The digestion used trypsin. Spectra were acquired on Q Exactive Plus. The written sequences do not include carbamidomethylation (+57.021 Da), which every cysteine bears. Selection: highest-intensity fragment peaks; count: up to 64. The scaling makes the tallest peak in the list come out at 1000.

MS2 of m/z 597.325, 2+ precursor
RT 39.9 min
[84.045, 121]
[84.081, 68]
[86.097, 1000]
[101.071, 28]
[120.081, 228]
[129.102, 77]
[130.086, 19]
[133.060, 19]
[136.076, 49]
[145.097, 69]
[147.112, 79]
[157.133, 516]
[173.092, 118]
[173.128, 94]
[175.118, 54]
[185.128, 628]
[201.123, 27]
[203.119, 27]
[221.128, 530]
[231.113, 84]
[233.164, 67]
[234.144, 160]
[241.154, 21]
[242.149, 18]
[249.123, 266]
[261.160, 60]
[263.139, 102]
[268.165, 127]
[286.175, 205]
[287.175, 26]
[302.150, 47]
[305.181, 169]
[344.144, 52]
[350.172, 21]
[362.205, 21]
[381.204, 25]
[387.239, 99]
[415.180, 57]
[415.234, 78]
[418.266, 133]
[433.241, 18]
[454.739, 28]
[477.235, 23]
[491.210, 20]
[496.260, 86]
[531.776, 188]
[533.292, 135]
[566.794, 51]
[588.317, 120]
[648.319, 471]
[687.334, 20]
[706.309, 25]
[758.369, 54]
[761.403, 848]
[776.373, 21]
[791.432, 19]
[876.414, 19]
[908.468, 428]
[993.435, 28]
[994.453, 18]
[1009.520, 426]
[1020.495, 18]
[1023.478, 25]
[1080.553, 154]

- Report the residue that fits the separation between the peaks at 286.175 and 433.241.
  Gap of 147.066 observed, consistent with residue mass 147.068 for phenylalanine (F).

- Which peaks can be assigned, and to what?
  - 147.112: y1+
- 234.144: y2+
- 305.181: y3+
- 418.266: y4+
- 533.292: y5+
- 648.319: y6+
- 761.403: y7+
- 381.204: y7++
- 908.468: y8+
- 454.739: y8++
- 1009.520: y9+
- 1080.553: y10+
- 185.128: b2+
- 286.175: b3+
- 433.241: b4+
- 129.102: y1-H2O+
- 130.086: y1-NH3+
- 496.260: y9-H2O++
- 531.776: y10-H2O++
- 268.165: b3-H2O+
- 415.234: b4-H2O+
- 758.369: b7-H2O+
- 157.133: a2+
- 588.317: p-H2O++
- 145.097: AT-CO internal
- 173.092: AT internal
- 221.128: TF-CO internal
- 231.113: TF-H2O internal
- 233.164: FI-CO internal
- 249.123: TF internal
- 261.160: FI internal
- 344.144: IDD internal
- 362.205: TFI internal
- 415.180: DDLA internal
- 477.235: TFID internal
- 491.210: FIDD internal
- 84.081: imm K-NH3
- 86.097: imm L/I
- 120.081: imm F

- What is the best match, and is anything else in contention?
  LATFIDDLASK - 0.99

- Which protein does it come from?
  4a-hydroxytetrahydrobiopterin dehydratase (NEZAVI_LOCUS3830, A0A9P0EAY8), residues 116 to 126.

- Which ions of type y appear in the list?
  y1, y2, y3, y4, y5, y6, y7, y8, y9 and y10.

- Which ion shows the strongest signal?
  Assignment for m/z 86.097: imm L/I, i.e. the immonium ion of leucine or isoleucine.